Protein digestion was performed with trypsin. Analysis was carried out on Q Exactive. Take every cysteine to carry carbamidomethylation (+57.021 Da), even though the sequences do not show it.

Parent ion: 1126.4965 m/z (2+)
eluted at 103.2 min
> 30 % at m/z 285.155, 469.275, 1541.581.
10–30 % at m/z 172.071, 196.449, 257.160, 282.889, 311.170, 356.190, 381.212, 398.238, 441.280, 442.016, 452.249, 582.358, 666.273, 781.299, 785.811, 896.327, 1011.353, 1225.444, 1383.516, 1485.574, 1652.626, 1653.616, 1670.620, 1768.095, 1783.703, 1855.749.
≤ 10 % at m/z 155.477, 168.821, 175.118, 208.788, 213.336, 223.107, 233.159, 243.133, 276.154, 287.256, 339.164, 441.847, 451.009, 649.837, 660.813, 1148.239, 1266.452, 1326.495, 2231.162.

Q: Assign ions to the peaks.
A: b2 = 172.071, internal-IE = 243.133, a3 = 257.160, y2 = 276.154, b3 = 285.155, b4-NH3 = 381.212, b4 = 398.238, a5 = 441.280, b5-NH3 = 452.249, b5 = 469.275, b6 = 582.358, y6 = 666.273, y7 = 781.299, y8 = 896.327, y9 = 1011.353, y11 = 1225.444, y12 = 1326.495, y13 = 1383.516, y15 = 1541.581, y16-H2O = 1652.626, y16-H2O iso1 = 1653.616, y16 = 1670.620, y17 = 1783.703

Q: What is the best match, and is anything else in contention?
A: NGILAIEGTGTDVDDDMSGDEK (prob. 99%)

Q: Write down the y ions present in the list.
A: y2, y6, y7, y8, y9, y11, y12, y13, y15, y16 and y17.